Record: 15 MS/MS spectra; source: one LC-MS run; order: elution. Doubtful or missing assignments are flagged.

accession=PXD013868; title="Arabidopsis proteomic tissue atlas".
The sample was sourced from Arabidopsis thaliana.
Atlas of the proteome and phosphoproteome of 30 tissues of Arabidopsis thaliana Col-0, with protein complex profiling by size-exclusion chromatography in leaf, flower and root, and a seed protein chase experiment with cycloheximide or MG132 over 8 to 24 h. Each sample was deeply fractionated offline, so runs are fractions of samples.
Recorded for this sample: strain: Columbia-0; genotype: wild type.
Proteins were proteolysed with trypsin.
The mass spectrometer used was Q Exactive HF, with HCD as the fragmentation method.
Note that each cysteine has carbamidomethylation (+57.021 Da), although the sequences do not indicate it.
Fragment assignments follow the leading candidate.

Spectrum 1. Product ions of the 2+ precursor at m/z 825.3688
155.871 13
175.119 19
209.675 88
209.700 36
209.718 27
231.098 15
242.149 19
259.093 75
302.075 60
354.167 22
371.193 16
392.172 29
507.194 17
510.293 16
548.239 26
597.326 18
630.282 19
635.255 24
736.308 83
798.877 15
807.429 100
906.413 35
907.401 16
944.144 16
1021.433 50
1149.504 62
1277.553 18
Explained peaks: 175.119 y1, 231.098 a2, 242.149 int(LQ), 259.093 b2, 354.167 b3-H2O, 371.193 int(ELQ), 392.172 y3, 507.194 y4, 630.282 y11-H2O²⁺, 635.255 y5, 736.308 y6, 906.413 y8, 1021.433 y9, 1149.504 y10, 1277.553 y11
Assignment: EELQQN[+0.9840]GLTQDGCR isolated at M+1
How sure: 0.90
Also possible: none close
Calculated mass: 1647.7159 Da
Precursor neutral mass: 1648.723 Da (M+1 peak)
Order taken from the database: G7-L8, G12-C13

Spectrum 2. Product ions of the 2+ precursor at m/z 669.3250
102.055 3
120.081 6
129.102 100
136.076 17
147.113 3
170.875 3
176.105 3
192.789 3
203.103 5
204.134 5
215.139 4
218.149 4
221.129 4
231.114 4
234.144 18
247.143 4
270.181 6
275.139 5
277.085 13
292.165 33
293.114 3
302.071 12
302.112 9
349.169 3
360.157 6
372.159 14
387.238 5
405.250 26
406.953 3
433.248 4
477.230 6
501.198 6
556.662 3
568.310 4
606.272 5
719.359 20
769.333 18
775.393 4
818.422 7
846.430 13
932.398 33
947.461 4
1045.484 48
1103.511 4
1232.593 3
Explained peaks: 102.055 imm E, 129.102 y1-H2O, 136.076 imm Y, 147.113 y1, 234.144 y2, 275.139 b2-NH3, 292.165 b2, 293.114 int(YE), 349.169 y3, 387.238 b3-H2O, 405.250 b3, 477.230 y4, 568.310 b4, 606.272 y5, 769.333 y6, 932.398 y7, 1045.484 y8, 1103.511 b8
Assignment: YKLYYEQDSK isolated at M+1
How sure: 0.99
Also possible: none close
Calculated mass: 1335.6347 Da
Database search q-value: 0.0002
Precursor neutral mass: 1336.635 Da (M+1 peak)
Order taken from the database: Y1-K2

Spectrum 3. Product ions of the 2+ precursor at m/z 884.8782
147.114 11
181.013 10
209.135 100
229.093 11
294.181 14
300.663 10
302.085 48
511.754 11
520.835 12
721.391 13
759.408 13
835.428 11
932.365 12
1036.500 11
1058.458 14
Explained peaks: 147.114 y1, 229.093 b2, 294.181 y2, 721.391 y6, 835.428 y7, 1036.500 y9
Assignment: NNGDSDENSNGELQFK isolated at M+1
How sure: 0.90
Also possible: none close
Calculated mass: 1766.7343 Da
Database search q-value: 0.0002
Precursor neutral mass: 1767.742 Da (M+1 peak)
Order taken from the database: G3-E7, N8-S9, G11-Q14

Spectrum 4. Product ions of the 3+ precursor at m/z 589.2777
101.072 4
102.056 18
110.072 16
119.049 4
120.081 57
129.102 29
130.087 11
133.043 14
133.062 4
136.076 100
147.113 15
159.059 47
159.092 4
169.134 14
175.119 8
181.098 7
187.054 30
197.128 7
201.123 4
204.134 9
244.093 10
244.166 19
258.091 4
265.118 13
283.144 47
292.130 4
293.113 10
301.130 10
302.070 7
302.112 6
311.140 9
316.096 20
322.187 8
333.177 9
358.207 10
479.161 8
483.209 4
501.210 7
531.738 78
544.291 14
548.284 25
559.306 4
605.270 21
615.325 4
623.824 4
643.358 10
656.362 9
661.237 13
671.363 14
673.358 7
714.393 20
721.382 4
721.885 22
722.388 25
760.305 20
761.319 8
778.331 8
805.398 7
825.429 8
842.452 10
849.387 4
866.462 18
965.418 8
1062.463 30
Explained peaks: 101.072 imm Q, 102.056 a1, 110.072 imm H, 129.102 y1-H2O, 130.087 y1-NH3, 133.043 imm C(cam), 136.076 imm Y, 147.113 y1, 159.092 imm W, 244.166 y2, 322.187 y5²⁺, 358.207 y3, 501.210 b4, 544.291 y4, 643.358 y5, 661.237 b5, 714.393 y6, 760.305 b6, 761.319 b12²⁺, 825.429 y7-NH3, 842.452 y7
Assignment: EHAYCVYQAVWNPK isolated at M+1
How sure: 0.98
Also possible: none close
Calculated mass: 1763.8090 Da
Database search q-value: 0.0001
Precursor neutral mass: 1764.811 Da (M+1 peak)
Order taken from the database: E1-Y4

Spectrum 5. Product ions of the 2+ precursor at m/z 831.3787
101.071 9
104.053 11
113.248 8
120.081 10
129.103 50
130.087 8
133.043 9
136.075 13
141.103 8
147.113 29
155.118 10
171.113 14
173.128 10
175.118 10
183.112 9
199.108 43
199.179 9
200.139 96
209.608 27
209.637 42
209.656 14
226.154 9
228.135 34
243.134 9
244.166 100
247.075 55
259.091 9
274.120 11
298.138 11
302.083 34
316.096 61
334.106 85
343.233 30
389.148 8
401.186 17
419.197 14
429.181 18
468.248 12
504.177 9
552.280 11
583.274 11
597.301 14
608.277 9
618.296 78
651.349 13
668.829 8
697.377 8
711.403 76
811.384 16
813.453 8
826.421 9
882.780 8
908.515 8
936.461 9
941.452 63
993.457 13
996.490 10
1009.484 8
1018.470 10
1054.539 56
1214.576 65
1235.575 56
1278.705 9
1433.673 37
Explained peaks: 104.053 imm M, 129.103 y1-H2O, 130.087 y1-NH3, 133.043 imm C(cam), 147.113 y1, 226.154 y2-H2O, 244.166 y2, 247.075 b2, 274.120 int(LC), 316.096 b3-H2O, 334.106 b3, 343.233 y3, 389.148 int(CLD), 429.181 b4-H2O, 468.248 int(PAAEV), 504.177 int(CLDD), 711.403 y7, 826.421 y8, 941.452 y9, 1054.539 y10, 1214.576 y11
Assignment: MDSLCLDDPAAEVPK isolated at M+1
How sure: 0.99
Also possible: none close
Calculated mass: 1659.7484 Da
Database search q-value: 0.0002
Precursor neutral mass: 1660.743 Da (M+1 peak)
Order taken from the database: M1-D2, P9-E12

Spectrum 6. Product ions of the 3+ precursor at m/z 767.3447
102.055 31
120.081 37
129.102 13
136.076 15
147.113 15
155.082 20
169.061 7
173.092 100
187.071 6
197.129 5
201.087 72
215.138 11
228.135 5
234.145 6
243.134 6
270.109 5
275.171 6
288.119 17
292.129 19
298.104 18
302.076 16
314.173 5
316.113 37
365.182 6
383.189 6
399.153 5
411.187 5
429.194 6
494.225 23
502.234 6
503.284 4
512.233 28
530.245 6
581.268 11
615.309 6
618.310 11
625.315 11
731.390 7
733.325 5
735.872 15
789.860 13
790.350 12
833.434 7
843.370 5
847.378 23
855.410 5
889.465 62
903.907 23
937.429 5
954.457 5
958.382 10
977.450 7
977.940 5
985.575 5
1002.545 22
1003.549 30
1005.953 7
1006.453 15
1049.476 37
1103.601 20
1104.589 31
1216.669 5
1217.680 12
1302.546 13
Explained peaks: 102.055 imm E, 120.081 imm F, 129.102 y1-H2O, 136.076 imm Y, 147.113 y1, 173.092 a2, 201.087 b2, 234.145 y2, 270.109 b3-H2O, 288.119 b3, 292.129 int(SGF), 733.325 y12²⁺, 789.860 y13²⁺, 843.370 y7, 847.378 y14²⁺, 903.907 y15²⁺, 958.382 y8, 977.450 y16²⁺, 1005.953 y17²⁺, 1006.453 y17²⁺ 13C, 1049.476 y18²⁺, 1302.546 y11
Assignment: AESGFLDLYTDKDTSCNFSK isolated at M+2
How sure: 0.99
Also possible: none close
Calculated mass: 2297.0158 Da
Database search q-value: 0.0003
Precursor neutral mass: 2299.012 Da (M+2 peak)
Order taken from the database: A1-E2, T10-K12, T14-F18

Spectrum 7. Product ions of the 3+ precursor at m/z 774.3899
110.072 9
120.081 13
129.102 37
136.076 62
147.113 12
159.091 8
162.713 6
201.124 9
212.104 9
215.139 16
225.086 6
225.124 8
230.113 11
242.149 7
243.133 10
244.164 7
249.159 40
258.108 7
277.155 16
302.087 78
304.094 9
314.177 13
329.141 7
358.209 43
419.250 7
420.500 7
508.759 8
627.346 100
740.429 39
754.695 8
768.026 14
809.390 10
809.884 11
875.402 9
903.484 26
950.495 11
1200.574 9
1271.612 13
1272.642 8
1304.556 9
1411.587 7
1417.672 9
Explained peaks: 129.102 y1-H2O, 136.076 imm Y, 147.113 y1, 212.104 int(PN), 215.139 a2, 225.124 b2-H2O, 243.133 b2, 249.159 int(LY-CO), 277.155 int(LY), 314.177 y6²⁺, 358.209 y3, 627.346 y6, 740.429 y7, 903.484 y8, 1304.556 b11
Assignment: ELEKIEM[+15.9949]QGDDLYLPTAPNK isolated at M+1
How sure: 0.90
Also possible: none close
Calculated mass: 2319.1304 Da
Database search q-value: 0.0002
Precursor neutral mass: 2320.148 Da (M+1 peak)
Order taken from the database: E1-L2, E3-D11, P15-A17, P18-N19

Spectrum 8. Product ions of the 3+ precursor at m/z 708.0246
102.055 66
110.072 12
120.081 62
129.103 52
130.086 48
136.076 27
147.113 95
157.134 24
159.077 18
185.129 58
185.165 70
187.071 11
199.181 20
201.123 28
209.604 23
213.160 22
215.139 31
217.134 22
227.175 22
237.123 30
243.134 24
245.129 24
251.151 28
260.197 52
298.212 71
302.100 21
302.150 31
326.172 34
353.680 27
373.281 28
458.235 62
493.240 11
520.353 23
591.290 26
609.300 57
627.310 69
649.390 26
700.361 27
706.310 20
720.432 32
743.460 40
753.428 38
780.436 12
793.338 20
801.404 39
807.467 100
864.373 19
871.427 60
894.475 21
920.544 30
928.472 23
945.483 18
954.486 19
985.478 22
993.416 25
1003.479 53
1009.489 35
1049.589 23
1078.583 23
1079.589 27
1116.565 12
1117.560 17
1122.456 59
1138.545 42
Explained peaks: 102.055 imm E, 110.072 imm H, 120.081 imm F, 129.103 y1-H2O, 130.086 y1-NH3, 147.113 y1, 251.151 b2, 260.197 y2, 353.680 b7-H2O²⁺, 373.281 y3, 520.353 y4, 609.300 b6-H2O, 627.310 b6, 649.390 y5, 780.436 y6, 793.338 b14-NH3²⁺, 871.427 b8, 894.475 y7, 1138.545 y9
Assignment: LHSSTTPFLEN[+0.9840]NMEFLIK
How sure: 0.95
Also possible: none close
Calculated mass: 2121.0452 Da
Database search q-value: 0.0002
Precursor neutral mass: 2121.052 Da
Order taken from the database: L1-H2, S3-T6, P7-F8, E10-N11

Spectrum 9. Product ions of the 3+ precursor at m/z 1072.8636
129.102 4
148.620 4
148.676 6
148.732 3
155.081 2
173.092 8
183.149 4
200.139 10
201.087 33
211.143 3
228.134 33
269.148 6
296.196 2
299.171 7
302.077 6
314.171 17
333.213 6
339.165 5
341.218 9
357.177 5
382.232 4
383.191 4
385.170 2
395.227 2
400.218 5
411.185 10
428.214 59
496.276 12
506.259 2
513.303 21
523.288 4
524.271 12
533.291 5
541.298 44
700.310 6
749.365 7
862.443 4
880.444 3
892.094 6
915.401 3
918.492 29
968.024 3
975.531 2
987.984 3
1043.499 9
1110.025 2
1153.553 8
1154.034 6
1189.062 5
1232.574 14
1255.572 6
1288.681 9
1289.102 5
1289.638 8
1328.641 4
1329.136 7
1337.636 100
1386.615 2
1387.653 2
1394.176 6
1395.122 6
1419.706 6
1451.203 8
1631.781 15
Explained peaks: 129.102 y1-H2O, 173.092 a2, 183.149 int(LP-CO), 200.139 int(AK), 201.087 b2, 211.143 int(LP), 228.134 int(IN), 314.171 b3, 333.213 y3, 339.165 int(EIN-H2O), 341.218 int(INL), 357.177 int(EIN), 400.218 a4, 411.185 b4-NH3, 428.214 b4, 513.303 a5, 523.288 b5-H2O, 524.271 b5-NH3, 533.291 y5, 541.298 b5, 749.365 y7, 862.443 y8, 880.444 y16²⁺, 975.531 y9, 987.984 y19²⁺, 1110.025 y21²⁺, 1153.553 y22²⁺, 1189.062 y23²⁺, 1232.574 y24²⁺, 1288.681 y12, 1289.102 y25²⁺, 1328.641 y26-H2O²⁺, 1329.136 y26-NH3²⁺, 1337.636 y26²⁺, 1394.176 y27²⁺, 1419.706 y13, 1451.203 y28²⁺, 1631.781 y15
Assignment: AEINLPISASEDSGAKPDMPSEIISEAESVK isolated at M+2
How sure: 0.99
Also possible: none close
Calculated mass: 3213.5599 Da
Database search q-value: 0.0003
Precursor neutral mass: 3215.569 Da (M+2 peak)
Order taken from the database: A1-E2, E11-D12, S13-A15, P17-D18, P20-E22, S25-E26, A27-E28, S29-K31

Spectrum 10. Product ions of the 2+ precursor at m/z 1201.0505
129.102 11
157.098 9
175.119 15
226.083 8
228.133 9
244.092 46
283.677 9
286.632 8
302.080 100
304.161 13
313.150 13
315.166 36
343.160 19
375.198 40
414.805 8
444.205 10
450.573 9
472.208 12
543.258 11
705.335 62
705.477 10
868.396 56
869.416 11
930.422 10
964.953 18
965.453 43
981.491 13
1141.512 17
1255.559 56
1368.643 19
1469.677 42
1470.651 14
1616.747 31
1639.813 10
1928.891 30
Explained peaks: 129.102 int(GV-CO), 157.098 int(GV), 175.119 y1, 226.083 b3-H2O, 228.133 int(LN), 244.092 b3, 304.161 y2, 313.150 int(PSQ), 315.166 a4, 343.160 b4, 375.198 y3, 472.208 b5, 705.335 y6, 868.396 y7, 964.953 y16²⁺, 965.453 y16²⁺ 13C, 981.491 y8, 1141.512 y9, 1255.559 y10, 1368.643 y11, 1469.677 y12, 1616.747 y13, 1928.891 y16
Assignment: DAGVEPSQFTLNCIYGCLAER isolated at M+1
How sure: 0.99
Also possible: none close
Calculated mass: 2399.0886 Da
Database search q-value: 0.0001
Precursor neutral mass: 2400.086 Da (M+1 peak)
Order taken from the database: D1-G3, P6-Q8, G16-L18

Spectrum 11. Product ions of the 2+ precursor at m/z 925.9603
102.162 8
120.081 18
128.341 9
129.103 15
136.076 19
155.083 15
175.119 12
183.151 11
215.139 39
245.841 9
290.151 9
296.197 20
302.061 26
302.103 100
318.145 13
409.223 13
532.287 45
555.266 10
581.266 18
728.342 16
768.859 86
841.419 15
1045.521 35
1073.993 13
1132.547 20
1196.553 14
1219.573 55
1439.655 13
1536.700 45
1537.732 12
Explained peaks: 120.081 imm F, 136.076 imm Y, 155.083 int(PG), 175.119 y1, 296.197 b3-H2O, 318.145 int(PGY), 409.223 y3, 581.266 y5, 728.342 y6, 768.859 y14²⁺, 841.419 y7, 1045.521 y9, 1132.547 y10, 1219.573 y11, 1439.655 y13, 1536.700 y14
Assignment: LSLPGYSSGFIFGDAYR isolated at M+1
How sure: 0.99
Also possible: none close
Calculated mass: 1848.9046 Da
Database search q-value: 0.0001
Precursor neutral mass: 1849.906 Da (M+1 peak)
Order taken from the database: L1-L3, G5-Y6, G9-F10, G13-D14, A15-Y16

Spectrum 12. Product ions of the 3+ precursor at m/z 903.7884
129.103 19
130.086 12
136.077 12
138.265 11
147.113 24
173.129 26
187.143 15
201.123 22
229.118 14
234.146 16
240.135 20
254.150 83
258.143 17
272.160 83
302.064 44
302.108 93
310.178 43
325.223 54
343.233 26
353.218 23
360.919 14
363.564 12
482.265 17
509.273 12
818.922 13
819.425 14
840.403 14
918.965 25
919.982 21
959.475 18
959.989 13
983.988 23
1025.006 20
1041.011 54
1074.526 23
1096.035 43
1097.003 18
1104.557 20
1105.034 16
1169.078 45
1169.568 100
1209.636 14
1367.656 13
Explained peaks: 129.103 y1-H2O, 130.086 y1-NH3, 136.077 imm Y, 147.113 y1, 173.129 int(TV-CO), 201.123 int(TV), 229.118 int(VE), 234.146 y2, 254.150 b3-H2O, 272.160 b3, 353.218 b4-H2O, 482.265 b5-H2O, 819.425 y13²⁺, 983.988 y16²⁺, 1041.011 y17²⁺, 1096.035 y18-H2O²⁺, 1105.034 y18²⁺, 1169.568 y19²⁺, 1209.636 y10
Assignment: LGTVEQNEAEIEWVIRPYMN[+0.9840]TSK isolated at M+1
How sure: 0.70
Also possible: LGTVEQNEAEIEWVIRPYMNTSK isolated at M+2 (0.10); LGTVEQN[+0.9840]EAEIEWVIRPYMNTSK isolated at M+1 (0.10)
Either deamidation, or the instrument picked a heavier isotope.
Precursor neutral mass: 2708.343 Da (M+1 peak)

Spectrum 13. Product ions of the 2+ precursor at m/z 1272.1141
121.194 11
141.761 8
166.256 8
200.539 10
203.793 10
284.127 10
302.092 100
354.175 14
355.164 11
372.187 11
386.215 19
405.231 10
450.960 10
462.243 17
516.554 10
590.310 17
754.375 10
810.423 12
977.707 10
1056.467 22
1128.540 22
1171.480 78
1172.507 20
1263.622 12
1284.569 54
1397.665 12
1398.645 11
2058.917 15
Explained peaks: 284.127 b3-NH3, 354.175 b4-H2O, 355.164 b4-NH3, 372.187 b4, 405.231 y3, 462.243 y4, 590.310 y5, 1056.467 y9, 1128.540 b12-NH3, 1171.480 y10, 1284.569 y11, 1397.665 y12
Assignment: QTAALGGGFDNLLLN[+0.9840]GMYDQGMVR isolated at M+1
How sure: 0.90
Also possible: none close
Calculated mass: 2541.1992 Da
Precursor neutral mass: 2542.214 Da (M+1 peak)
Order taken from the database: Q1-A4, L5-L12, G16-D19, M22-R24

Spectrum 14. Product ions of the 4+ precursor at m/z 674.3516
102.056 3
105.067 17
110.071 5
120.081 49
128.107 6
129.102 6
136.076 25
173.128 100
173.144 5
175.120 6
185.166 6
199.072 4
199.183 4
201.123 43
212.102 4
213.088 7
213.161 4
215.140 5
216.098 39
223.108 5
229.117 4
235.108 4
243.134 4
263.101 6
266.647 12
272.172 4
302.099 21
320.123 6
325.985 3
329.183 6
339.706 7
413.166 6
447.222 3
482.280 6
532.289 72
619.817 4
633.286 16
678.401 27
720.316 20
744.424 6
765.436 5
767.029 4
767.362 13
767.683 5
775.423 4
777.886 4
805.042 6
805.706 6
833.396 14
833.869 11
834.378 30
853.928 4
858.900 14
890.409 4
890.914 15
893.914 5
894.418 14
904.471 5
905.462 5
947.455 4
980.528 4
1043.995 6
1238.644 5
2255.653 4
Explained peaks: 102.056 imm E, 110.071 imm H, 120.081 imm F, 175.120 y1, 199.072 b2-NH3, 216.098 b2, 329.183 b3, 339.706 y6²⁺, 482.280 y4, 619.817 y11²⁺, 678.401 y6, 765.436 y7, 1238.644 y11
Assignment: SQLELM[+15.9949]LVQHIFPDFNSPVGHLR isolated at M+1
How sure: 0.85
Also possible: something else (0.15)
Calculated mass: 2692.3795 Da
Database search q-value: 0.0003
Precursor neutral mass: 2693.377 Da (M+1 peak)
Order taken from the database: S1-Q2, E4-F12, P13-N16, P18-V19, G20-L22

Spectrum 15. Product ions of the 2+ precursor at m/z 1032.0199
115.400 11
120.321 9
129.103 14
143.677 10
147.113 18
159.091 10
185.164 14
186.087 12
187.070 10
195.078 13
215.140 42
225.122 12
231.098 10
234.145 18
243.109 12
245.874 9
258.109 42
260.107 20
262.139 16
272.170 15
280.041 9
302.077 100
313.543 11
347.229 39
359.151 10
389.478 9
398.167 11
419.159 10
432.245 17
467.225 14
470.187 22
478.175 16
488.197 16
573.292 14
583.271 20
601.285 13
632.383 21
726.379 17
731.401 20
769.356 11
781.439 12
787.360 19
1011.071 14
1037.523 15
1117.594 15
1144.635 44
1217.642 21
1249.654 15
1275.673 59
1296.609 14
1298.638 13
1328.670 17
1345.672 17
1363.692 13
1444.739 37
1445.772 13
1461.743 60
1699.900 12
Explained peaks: 129.103 y1-H2O, 147.113 y1, 159.091 imm W, 231.098 b2, 234.145 y2, 258.109 int(GEA), 347.229 y3, 470.187 b5-H2O, 488.197 b5, 573.292 a6, 583.271 b6-H2O, 601.285 b6, 632.383 y5, 769.356 b7-H2O, 787.360 b7, 1144.635 y10, 1275.673 y11, 1444.739 y12-NH3, 1461.743 y12
Assignment: ETGEALWMTNSPIWVLSK isolated at M+1
How sure: 0.99
Also possible: none close
Calculated mass: 2061.0241 Da
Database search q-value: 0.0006
Precursor neutral mass: 2062.025 Da (M+1 peak)
Order taken from the database: E1-T2, G3-A5, T9-I13, W14-V15